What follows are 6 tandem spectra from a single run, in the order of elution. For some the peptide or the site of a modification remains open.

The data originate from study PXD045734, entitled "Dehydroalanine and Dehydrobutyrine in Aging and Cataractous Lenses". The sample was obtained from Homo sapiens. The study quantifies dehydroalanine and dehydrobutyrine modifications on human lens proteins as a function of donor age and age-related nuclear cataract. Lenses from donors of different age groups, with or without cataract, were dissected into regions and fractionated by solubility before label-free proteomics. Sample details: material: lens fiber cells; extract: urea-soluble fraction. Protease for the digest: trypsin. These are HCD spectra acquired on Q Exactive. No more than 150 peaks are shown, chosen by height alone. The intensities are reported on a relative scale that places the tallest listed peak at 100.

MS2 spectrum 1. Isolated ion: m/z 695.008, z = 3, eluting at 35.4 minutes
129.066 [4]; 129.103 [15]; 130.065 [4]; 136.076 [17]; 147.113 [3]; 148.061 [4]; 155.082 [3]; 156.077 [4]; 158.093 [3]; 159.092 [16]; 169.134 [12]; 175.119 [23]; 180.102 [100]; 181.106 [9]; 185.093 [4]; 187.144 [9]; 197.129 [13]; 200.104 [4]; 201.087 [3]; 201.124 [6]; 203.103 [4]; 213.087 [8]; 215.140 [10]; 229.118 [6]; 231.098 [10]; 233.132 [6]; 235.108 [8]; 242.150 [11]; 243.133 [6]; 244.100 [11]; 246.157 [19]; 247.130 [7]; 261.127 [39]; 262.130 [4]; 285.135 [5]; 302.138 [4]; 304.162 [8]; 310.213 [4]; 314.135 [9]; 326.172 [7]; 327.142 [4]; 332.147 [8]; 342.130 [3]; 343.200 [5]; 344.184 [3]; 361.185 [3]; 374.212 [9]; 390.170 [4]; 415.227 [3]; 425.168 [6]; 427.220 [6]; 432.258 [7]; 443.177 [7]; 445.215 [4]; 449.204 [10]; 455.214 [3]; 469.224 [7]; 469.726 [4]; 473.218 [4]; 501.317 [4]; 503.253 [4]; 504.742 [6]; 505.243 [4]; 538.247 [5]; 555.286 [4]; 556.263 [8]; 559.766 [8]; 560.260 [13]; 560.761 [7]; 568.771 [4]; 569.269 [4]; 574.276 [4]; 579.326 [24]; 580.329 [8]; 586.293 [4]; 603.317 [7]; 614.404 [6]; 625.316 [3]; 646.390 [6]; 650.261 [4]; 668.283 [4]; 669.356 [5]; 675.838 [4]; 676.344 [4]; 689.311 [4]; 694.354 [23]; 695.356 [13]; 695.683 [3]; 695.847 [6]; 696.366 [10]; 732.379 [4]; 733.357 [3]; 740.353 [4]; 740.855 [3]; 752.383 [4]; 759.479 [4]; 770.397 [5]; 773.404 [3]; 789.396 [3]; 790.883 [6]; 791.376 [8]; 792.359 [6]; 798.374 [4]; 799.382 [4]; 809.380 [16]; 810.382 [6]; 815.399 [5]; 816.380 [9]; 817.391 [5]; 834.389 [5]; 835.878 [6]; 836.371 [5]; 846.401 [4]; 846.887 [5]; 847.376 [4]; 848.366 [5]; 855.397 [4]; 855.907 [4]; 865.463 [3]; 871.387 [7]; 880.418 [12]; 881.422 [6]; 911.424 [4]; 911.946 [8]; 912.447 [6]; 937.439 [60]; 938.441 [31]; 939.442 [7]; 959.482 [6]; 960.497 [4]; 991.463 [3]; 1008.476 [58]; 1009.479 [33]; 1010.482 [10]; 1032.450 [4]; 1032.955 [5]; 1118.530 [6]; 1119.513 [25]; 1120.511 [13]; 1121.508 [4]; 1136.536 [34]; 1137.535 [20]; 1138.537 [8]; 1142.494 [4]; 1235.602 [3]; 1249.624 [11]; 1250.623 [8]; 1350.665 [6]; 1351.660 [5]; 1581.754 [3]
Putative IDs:
1. LM(ox)LQ(deam)TETIQAGADDFKER, probability 98%
Peak identities:
129.066: AG internal
158.093: y1-NH3
175.119: y1
187.144: TI-CO internal
197.129: b2-CH4SO
200.104: QA internal
203.103: Q(deam)T-CO internal
213.087: Q(deam)T-H2O internal
215.140: TI internal
231.098: Q(deam)T internal
233.132: a2
242.150: IQ internal
243.133: LQ(deam) internal
261.127: b2
262.130: b2 isotope
304.162: y2
310.213: b3-CH4SO
314.135: TET-H2O internal
326.172: LQ(deam)T-H2O internal
332.147: TET internal
343.200: TIQ internal
344.184: LQ(deam)T internal
374.212: b3
390.170: M(ox)LQ(deam) internal
415.227: y3-NH3
432.258: y3
469.224: y8^2+
469.726: y8^2+ isotope
503.253: b4
504.742: y9^2+
505.243: y9^2+ isotope
559.766: y10-H2O^2+
560.260: y10-NH3^2+
560.761: y10-NH3^2+ isotope
568.771: y10^2+
569.269: y10^2+ isotope
579.326: y4
580.329: y4 isotope
586.293: b5-H2O
625.316: y11^2+
675.838: y12^2+
676.344: y12^2+ isotope
740.353: y13^2+
740.855: y13^2+ isotope
770.397: b7-CH4SO
790.883: y14^2+
791.376: y6-H2O
792.359: y6-NH3
809.380: y6
810.382: y6 isotope
816.380: b7-H2O
834.389: b7
846.401: y15-H2O^2+
846.887: y15-NH3^2+
855.397: y15^2+
880.418: y7
881.422: y7 isotope
911.946: y16^2+
912.447: y16^2+ isotope
937.439: y8
938.441: y8 isotope
939.442: y8 2nd isotope
1008.476: y9
1009.479: y9 isotope
1010.482: y9 2nd isotope
1118.530: y10-H2O
1119.513: y10-NH3
1120.511: y10-NH3 isotope
1121.508: y10-NH3 2nd isotope
1136.536: y10
1137.535: y10 isotope
1138.537: y10 2nd isotope
1249.624: y11
1250.623: y11 isotope
1350.665: y12
1351.660: y12 isotope

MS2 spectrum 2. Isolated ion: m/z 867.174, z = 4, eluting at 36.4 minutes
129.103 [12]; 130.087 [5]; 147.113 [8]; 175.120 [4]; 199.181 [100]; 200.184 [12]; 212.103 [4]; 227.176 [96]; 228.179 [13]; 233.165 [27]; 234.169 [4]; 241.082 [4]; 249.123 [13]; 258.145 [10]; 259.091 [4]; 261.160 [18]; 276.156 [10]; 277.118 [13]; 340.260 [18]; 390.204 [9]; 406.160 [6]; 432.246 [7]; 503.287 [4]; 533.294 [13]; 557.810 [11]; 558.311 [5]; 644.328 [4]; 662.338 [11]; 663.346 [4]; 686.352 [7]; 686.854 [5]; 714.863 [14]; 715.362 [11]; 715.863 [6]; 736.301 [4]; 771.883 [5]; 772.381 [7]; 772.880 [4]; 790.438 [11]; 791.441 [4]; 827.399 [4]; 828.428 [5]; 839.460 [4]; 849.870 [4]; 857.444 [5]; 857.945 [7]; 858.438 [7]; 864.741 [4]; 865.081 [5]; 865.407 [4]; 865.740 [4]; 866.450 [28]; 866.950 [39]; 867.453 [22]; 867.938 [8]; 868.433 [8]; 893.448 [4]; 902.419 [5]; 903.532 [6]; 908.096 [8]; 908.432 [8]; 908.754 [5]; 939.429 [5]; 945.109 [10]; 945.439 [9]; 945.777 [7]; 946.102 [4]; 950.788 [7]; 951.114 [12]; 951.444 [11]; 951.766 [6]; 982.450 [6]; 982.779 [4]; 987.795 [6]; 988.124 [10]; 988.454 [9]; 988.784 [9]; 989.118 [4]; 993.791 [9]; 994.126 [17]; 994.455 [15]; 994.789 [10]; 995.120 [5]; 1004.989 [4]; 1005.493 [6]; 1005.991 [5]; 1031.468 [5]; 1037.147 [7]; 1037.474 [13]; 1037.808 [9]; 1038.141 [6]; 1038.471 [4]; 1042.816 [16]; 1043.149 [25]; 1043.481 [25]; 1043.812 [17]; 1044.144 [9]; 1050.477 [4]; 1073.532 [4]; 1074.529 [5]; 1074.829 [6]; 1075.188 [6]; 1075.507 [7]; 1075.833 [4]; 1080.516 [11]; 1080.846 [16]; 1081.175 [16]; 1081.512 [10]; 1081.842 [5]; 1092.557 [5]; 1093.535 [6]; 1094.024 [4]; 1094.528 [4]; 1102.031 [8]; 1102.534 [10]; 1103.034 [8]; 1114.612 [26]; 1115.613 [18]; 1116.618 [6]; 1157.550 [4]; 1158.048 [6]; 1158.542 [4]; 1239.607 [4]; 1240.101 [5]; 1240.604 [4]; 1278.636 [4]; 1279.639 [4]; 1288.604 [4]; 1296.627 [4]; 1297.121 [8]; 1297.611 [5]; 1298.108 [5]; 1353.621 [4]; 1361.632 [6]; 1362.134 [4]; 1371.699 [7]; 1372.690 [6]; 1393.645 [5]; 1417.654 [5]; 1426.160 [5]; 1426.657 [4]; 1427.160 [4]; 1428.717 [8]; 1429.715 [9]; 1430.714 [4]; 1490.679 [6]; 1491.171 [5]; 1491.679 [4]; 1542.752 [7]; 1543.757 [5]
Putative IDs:
1. IIIFEQEN(deam)FQGHSHELNGPC(cam)PNLKETGVEK, probability 45%
2. IIIFEQENFQ(deam)GHSHELNGPC(cam)PNLKETGVEK, probability 40%
3. IIIFEQ(deam)ENFQGHSHELNGPC(cam)PNLKETGVEK, probability 5%
These differ only in where the modification sits.
Peak identities, assuming the first:
129.103: y1-H2O
130.087: y1-NH3
147.113: y1
199.181: a2
200.184: a2 isotope
212.103: PN internal
227.176: b2
228.179: b2 isotope
233.165: IF-CO internal
234.169: IF-CO internal isotope
249.123: FE-CO internal
258.145: y2-H2O
261.160: IF internal
276.156: y2
277.118: FE internal
340.260: b3
390.204: IFE internal
432.246: y4
503.287: IIFE internal
533.294: y5
557.810: y10^2+
558.311: y10^2+ isotope
644.328: y6-H2O
662.338: y6
663.346: y6 isotope
686.352: y12^2+
686.854: y12^2+ isotope
714.863: y13^2+
715.362: y13^2+ isotope
715.863: y13^2+ 2nd isotope
771.883: y14^2+
772.381: y14^2+ isotope
772.880: y14^2+ 2nd isotope
790.438: y7
791.441: y7 isotope
828.428: y15^2+
908.096: y24^3+
908.432: y24^3+ isotope
950.788: y25^3+
951.114: y25^3+ isotope
951.444: y25^3+ 2nd isotope
993.791: y26^3+
994.126: y26^3+ isotope
994.455: y26^3+ 2nd isotope
994.789: y26^3+ 3rd isotope
1004.989: y18^2+
1005.493: y18^2+ isotope
1005.991: y18^2+ 2nd isotope
1042.816: y27^3+
1043.149: y27^3+ isotope
1043.481: y27^3+ 2nd isotope
1043.812: y27^3+ 3rd isotope
1073.532: y19^2+
1080.516: y28^3+
1080.846: y28^3+ isotope
1081.175: y28^3+ 2nd isotope
1081.512: y28^3+ 3rd isotope
1102.031: y20^2+
1102.534: y20^2+ isotope
1103.034: y20^2+ 2nd isotope
1114.612: y10
1115.613: y10 isotope
1116.618: y10 2nd isotope
1157.550: y21-NH3^2+
1158.048: y21-NH3^2+ isotope
1158.542: y21-NH3^2+ 2nd isotope
1239.607: y22^2+
1240.101: y22^2+ isotope
1240.604: y22^2+ 2nd isotope
1288.604: y23-NH3^2+
1297.121: y23^2+
1361.632: y24^2+
1362.134: y24^2+ isotope
1371.699: y12
1428.717: y13
1429.715: y13 isotope
1430.714: y13 2nd isotope
1542.752: y14
1543.757: y14 isotope

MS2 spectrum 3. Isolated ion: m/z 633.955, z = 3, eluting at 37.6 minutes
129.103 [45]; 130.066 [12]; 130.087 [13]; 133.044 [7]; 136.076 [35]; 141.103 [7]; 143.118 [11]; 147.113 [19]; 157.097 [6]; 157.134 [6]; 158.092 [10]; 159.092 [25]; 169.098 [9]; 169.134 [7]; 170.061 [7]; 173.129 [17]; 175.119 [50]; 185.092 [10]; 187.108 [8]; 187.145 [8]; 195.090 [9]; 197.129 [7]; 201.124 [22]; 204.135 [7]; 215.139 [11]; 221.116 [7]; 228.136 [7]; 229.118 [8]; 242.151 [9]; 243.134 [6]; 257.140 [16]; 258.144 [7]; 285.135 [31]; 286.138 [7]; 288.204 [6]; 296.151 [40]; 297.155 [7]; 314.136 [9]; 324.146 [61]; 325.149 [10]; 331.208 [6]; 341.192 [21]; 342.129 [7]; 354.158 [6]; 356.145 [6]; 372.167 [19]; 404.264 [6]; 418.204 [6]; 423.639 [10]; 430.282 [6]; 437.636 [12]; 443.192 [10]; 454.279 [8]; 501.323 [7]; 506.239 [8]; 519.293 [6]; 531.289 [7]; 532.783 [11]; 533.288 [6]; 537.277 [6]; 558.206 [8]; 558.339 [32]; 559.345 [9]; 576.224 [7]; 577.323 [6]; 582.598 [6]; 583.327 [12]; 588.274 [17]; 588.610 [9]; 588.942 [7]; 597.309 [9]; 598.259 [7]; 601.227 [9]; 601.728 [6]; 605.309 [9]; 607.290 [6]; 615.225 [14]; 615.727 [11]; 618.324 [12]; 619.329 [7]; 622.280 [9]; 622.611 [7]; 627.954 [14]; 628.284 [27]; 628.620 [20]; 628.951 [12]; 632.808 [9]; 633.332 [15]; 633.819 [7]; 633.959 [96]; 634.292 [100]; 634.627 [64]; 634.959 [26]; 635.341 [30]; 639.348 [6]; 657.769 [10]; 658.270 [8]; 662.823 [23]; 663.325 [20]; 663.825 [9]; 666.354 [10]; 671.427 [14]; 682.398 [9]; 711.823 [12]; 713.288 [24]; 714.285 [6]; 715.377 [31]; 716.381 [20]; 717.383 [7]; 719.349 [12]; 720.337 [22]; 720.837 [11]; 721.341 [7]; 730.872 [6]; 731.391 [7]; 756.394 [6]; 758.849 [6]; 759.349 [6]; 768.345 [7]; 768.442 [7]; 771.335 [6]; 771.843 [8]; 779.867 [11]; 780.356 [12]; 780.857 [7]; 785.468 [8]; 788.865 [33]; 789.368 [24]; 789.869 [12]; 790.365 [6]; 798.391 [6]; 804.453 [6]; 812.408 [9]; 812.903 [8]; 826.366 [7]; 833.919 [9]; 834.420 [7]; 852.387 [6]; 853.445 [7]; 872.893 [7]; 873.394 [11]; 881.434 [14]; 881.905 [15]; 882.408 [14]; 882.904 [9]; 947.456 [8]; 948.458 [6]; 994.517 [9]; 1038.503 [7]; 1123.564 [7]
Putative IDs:
1. HWHDMELQNLGAVVGR with a calcium ion in place of two protons (+37.947 Da); the site is not settled, probability 90%
Peak identities:
158.092: y1-NH3
159.092: immonium W
175.119: y1
228.136: GAV internal
242.151: LGA internal
296.151: a2
297.155: a2 isotope
324.146: b2
325.149: b2 isotope
331.208: y3
430.282: y4
437.636: b6^2+
443.192: b3-H2O
501.323: y5
558.206: b8^2+
558.339: y6
559.345: y6 isotope
576.224: b4
588.274: y15^3+
588.610: y15^3+ isotope
588.942: y15^3+ 2nd isotope
597.309: y11^2+
615.225: b9^2+
615.727: b9^2+ isotope
627.954: precursor-H2O^3+
628.284: precursor-NH3^3+
628.620: precursor-NH3^3+ isotope
628.951: precursor-NH3^3+ 2nd isotope
633.959: precursor^3+
634.292: precursor^3+ isotope
634.627: precursor^3+ 2nd isotope
634.959: precursor^3+ 3rd isotope
662.823: y12^2+
663.325: y12^2+ isotope
663.825: y12^2+ 2nd isotope
671.427: y7
711.823: y13-NH3^2+
720.337: y13^2+
720.837: y13^2+ isotope
721.341: y13^2+ 2nd isotope
768.442: y8-NH3
779.867: y14-H2O^2+
780.356: y14-NH3^2+
780.857: y14-NH3^2+ isotope
785.468: y8
788.865: y14^2+
789.368: y14^2+ isotope
789.869: y14^2+ 2nd isotope
790.365: y14^2+ 3rd isotope
826.366: b14-NH3^2+
872.893: y15-H2O^2+
873.394: y15-NH3^2+
881.905: y15^2+
882.408: y15^2+ isotope
882.904: y15^2+ 2nd isotope

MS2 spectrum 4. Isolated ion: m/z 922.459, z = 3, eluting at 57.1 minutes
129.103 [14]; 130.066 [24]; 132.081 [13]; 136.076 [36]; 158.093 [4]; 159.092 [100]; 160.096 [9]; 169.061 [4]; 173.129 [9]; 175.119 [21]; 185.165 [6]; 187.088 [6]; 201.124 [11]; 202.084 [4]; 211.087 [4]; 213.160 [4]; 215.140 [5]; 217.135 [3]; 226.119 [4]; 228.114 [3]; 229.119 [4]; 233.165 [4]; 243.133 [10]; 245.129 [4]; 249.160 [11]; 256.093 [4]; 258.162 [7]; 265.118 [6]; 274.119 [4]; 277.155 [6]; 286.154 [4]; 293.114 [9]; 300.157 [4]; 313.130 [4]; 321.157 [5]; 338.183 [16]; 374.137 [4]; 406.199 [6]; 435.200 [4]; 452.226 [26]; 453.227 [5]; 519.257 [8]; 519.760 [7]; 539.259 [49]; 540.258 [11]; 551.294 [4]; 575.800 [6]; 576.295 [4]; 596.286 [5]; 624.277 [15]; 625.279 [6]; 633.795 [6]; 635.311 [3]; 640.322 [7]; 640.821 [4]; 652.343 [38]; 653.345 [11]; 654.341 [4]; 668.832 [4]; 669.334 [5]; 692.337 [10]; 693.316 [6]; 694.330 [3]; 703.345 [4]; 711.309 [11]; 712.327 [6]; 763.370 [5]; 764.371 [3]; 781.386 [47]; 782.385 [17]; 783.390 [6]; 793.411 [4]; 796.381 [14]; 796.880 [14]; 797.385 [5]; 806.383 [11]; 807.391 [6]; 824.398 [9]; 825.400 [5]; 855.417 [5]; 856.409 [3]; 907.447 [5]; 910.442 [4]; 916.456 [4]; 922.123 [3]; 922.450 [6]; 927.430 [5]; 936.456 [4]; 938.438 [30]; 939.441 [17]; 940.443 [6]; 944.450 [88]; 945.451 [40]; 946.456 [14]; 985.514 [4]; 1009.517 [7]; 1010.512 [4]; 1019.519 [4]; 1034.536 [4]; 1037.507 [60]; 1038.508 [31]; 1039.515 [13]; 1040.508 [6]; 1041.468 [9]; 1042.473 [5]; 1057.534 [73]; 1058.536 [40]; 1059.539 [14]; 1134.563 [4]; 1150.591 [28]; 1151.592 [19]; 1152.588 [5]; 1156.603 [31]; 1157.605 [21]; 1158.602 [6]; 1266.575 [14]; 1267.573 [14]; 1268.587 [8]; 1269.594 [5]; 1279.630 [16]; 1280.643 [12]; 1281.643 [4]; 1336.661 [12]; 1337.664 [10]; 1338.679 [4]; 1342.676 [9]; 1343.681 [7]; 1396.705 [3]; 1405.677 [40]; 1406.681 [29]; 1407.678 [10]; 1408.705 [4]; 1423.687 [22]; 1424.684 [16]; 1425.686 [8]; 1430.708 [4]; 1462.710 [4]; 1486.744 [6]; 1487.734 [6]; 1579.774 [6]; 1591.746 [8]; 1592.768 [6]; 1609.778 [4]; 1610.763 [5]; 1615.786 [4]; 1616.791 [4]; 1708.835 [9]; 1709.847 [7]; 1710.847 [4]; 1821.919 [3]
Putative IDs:
1. FN(-nh3)EIHSLNVLEGSWVLYELSNYR, probability 70%
2. something unlisted, probability 30%
Peak identities:
136.076: immonium Y
158.093: y1-NH3
159.092: immonium W
160.096: immonium W isotope
173.129: SL-CO internal
175.119: y1
185.165: VL-CO internal
201.124: SL internal
202.084: SN internal
213.160: VL internal
215.140: EI-CO internal
243.133: EI internal
249.160: LY-CO internal
258.162: WV-CO internal
265.118: YE-CO internal
274.119: SW internal
277.155: LY internal
286.154: WV internal
293.114: YE internal
300.157: LEG internal
321.157: y2-NH3
338.183: y2
374.137: b3
406.199: LYE internal
435.200: y3-NH3
452.226: y3
453.227: y3 isotope
519.257: b9^2+
519.760: b9^2+ isotope
539.259: y4
540.258: y4 isotope
575.800: b10^2+
596.286: a5
624.277: b5
625.279: b5 isotope
635.311: y5-NH3
640.322: b11^2+
640.821: b11^2+ isotope
652.343: y5
653.345: y5 isotope
668.832: b12^2+
669.334: b12^2+ isotope
703.345: b13-H2O^2+
711.309: b6
763.370: y6-H2O
764.371: y6-H2O isotope
781.386: y6
782.385: y6 isotope
783.390: y6 2nd isotope
796.381: b14-H2O^2+
796.880: b14-H2O^2+ isotope
797.385: b14-H2O^2+ 2nd isotope
806.383: b7-H2O
807.391: b7-H2O isotope
824.398: b7
825.400: b7 isotope
910.442: a8
916.456: precursor-H2O^3+
927.430: y7-NH3
938.438: b8
939.441: b8 isotope
940.443: b8 2nd isotope
944.450: y7
945.451: y7 isotope
946.456: y7 2nd isotope
1009.517: a9
1010.512: a9 isotope
1019.519: y17-NH3^2+
1037.507: b9
1038.508: b9 isotope
1039.515: b9 2nd isotope
1057.534: y8
1058.536: y8 isotope
1059.539: y8 2nd isotope
1150.591: b10
1151.592: b10 isotope
1152.588: b10 2nd isotope
1156.603: y9
1157.605: y9 isotope
1158.602: y9 2nd isotope
1279.630: b11
1280.643: b11 isotope
1281.643: b11 2nd isotope
1336.661: b12
1337.664: b12 isotope
1342.676: y10
1343.681: y10 isotope
1405.677: b13-H2O
1406.681: b13-H2O isotope
1407.678: b13-H2O 2nd isotope
1423.687: b13
1424.684: b13 isotope
1425.686: b13 2nd isotope
1486.744: y12
1487.734: y12 isotope
1591.746: b14-H2O
1609.778: b14
1615.786: y13
1616.791: y13 isotope
1708.835: b15
1709.847: b15 isotope
1710.847: b15 2nd isotope
1821.919: b16

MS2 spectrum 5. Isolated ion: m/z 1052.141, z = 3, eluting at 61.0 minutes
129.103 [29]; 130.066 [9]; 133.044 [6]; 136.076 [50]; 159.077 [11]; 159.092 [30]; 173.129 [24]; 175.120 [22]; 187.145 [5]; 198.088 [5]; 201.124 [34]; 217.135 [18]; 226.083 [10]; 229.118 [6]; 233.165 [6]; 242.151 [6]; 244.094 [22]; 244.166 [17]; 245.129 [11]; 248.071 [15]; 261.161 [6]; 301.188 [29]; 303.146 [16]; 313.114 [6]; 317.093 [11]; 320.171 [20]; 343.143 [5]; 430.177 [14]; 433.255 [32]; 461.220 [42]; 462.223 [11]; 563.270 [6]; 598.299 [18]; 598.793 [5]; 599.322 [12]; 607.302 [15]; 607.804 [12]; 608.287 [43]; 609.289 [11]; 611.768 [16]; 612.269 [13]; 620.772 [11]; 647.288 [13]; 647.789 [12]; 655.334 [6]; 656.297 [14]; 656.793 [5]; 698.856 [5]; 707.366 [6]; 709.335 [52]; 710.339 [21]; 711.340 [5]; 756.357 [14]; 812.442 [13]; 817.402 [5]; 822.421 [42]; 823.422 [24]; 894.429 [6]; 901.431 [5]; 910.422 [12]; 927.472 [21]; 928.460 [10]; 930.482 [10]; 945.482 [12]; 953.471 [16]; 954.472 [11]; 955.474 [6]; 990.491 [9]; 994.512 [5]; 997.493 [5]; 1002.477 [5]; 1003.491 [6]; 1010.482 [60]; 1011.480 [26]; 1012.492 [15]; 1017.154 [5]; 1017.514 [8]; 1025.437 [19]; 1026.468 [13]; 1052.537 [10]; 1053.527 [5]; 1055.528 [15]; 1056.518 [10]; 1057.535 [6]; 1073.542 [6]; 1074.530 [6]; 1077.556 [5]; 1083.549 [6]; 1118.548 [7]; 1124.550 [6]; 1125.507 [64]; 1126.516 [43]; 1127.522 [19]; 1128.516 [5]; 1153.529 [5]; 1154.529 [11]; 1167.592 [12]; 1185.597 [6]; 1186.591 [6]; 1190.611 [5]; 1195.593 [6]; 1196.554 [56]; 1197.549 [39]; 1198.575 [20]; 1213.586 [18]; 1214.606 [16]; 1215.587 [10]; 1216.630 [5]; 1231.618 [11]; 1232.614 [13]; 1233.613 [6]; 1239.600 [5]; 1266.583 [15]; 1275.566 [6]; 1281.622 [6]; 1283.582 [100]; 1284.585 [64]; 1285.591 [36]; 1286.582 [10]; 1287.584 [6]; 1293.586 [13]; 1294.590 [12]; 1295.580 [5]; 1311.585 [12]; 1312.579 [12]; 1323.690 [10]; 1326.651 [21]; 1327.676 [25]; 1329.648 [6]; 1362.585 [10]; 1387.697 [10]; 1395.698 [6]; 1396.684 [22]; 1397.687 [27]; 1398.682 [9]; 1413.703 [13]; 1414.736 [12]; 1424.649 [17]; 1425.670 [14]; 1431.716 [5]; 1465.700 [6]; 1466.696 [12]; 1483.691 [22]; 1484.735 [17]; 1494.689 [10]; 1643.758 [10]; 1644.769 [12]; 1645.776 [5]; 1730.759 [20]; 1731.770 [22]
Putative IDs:
1. YRLPS(ph)NVDQSALSC(cam)SLSADGMLTFC(cam)GPK, probability 95%
Peak identities:
129.103: y1-H2O
133.044: immonium C(cam)
136.076: immonium Y
159.077: SA internal
173.129: LS-CO internal
201.124: LS internal
217.135: b3^2+
244.094: DQ internal
244.166: y2
248.071: SC(cam) internal
301.188: y3
303.146: b2-NH3
320.171: b2
433.255: b3
461.220: y4
462.223: y4 isotope
599.322: b5-H3PO4
607.302: b11-H3PO4^2+
607.804: b11-H3PO4^2+ isotope
608.287: y5
609.289: y5 isotope
611.768: b10-H2O^2+
612.269: b10-H2O^2+ isotope
620.772: b10^2+
647.288: b11-H2O^2+
647.789: b11-H2O^2+ isotope
656.297: b11^2+
656.793: b11^2+ isotope
707.366: b13-H3PO4^2+
709.335: y6
710.339: y6 isotope
711.340: y6 2nd isotope
756.357: b13^2+
812.442: b7-H3PO4
822.421: y7
823.422: y7 isotope
910.422: b7
927.472: b8-H3PO4
953.471: y8
954.472: y8 isotope
955.474: y8 2nd isotope
1010.482: y9
1011.480: y9 isotope
1012.492: y9 2nd isotope
1025.437: b8
1055.528: b9-H3PO4
1125.507: y10
1126.516: y10 isotope
1127.522: y10 2nd isotope
1128.516: y10 3rd isotope
1153.529: b9
1196.554: y11
1197.549: y11 isotope
1213.586: b11-H3PO4
1283.582: y12
1284.585: y12 isotope
1285.591: y12 2nd isotope
1293.586: b11-H2O
1294.590: b11-H2O isotope
1311.585: b11
1312.579: b11 isotope
1396.684: y13
1397.687: y13 isotope
1398.682: y13 2nd isotope
1413.703: b13-H3PO4
1424.649: b12
1465.700: y14-H2O
1466.696: y14-NH3
1483.691: y14
1494.689: b13-NH3
1643.758: y15
1644.769: y15 isotope
1645.776: y15 2nd isotope
1730.759: y16
1731.770: y16 isotope

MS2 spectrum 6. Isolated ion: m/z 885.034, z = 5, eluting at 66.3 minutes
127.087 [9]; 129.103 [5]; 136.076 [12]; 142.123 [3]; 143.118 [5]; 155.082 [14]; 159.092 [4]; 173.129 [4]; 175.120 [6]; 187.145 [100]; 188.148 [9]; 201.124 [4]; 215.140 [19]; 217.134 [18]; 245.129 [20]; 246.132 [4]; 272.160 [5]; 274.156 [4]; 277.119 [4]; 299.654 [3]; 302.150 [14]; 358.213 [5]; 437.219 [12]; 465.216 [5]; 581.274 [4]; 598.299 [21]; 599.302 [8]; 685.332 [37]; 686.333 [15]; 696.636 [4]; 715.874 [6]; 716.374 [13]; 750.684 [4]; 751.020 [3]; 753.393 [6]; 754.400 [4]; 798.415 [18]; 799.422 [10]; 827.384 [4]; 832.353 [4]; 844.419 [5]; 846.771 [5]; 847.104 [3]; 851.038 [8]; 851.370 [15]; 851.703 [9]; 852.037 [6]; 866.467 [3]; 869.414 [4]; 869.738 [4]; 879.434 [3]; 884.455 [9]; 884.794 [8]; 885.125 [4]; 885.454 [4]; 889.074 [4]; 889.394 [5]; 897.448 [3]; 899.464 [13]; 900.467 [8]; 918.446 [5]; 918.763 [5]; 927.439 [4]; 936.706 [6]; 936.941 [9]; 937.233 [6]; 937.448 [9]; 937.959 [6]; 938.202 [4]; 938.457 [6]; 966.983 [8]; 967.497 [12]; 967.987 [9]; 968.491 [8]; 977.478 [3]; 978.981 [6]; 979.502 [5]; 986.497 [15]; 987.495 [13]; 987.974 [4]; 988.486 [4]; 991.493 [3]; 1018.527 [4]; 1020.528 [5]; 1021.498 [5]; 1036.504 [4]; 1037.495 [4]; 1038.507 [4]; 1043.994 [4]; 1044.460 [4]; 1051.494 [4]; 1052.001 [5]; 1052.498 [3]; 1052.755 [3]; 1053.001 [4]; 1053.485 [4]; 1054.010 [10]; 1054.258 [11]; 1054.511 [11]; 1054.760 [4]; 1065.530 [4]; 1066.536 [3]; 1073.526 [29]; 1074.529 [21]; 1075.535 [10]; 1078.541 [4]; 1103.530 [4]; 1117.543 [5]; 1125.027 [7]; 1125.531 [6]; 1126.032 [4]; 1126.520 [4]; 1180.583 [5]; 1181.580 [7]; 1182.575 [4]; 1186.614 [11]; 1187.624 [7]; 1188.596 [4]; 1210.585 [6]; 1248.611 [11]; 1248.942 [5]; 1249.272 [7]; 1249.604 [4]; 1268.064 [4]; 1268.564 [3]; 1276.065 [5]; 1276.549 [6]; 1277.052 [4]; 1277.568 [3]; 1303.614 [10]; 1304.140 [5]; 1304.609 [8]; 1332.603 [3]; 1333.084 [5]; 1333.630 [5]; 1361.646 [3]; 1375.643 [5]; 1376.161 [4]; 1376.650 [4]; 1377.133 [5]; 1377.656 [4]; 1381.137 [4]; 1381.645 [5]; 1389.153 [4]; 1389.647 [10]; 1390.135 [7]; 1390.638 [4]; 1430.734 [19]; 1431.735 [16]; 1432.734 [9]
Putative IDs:
1. TLGPFYPSRLFDQFFGEGLFEYDLLPFLSSTISPYYR plus a potassium ion in place of a proton (+37.956 Da), site not determined, probability 40%
2. something unlisted, probability 60%
Peak identities:
127.087: GP-CO internal
136.076: immonium Y
155.082: GP internal
173.129: LS-CO internal
175.120: y1
187.145: a2
188.148: a2 isotope
201.124: LS internal
215.140: b2
217.134: PF-CO internal
245.129: PF internal
246.132: PF internal isotope
272.160: b3
299.654: y4^2+
302.150: GPF internal
358.213: LPF internal
465.216: GPFY internal
581.274: y4-NH3
598.299: y4
599.302: y4 isotope
685.332: y5
686.333: y5 isotope
715.874: y12^2+
716.374: PSRLFD internal
798.415: y6
799.422: y6 isotope
899.464: y7
900.467: y7 isotope
986.497: y8
987.495: y8 isotope
1021.498: b18-H2O^2+
1051.494: y17^2+
1052.001: y17^2+ isotope
1052.498: y17^2+ 2nd isotope
1053.001: y17^2+ 3rd isotope
1073.526: y9
1074.529: y9 isotope
1075.535: y9 2nd isotope
1125.027: y18^2+
1125.531: y18^2+ isotope
1126.032: y18^2+ 2nd isotope
1181.580: y19^2+
1186.614: y10
1187.624: y10 isotope
1430.734: y12
1431.735: y12 isotope
1432.734: y12 2nd isotope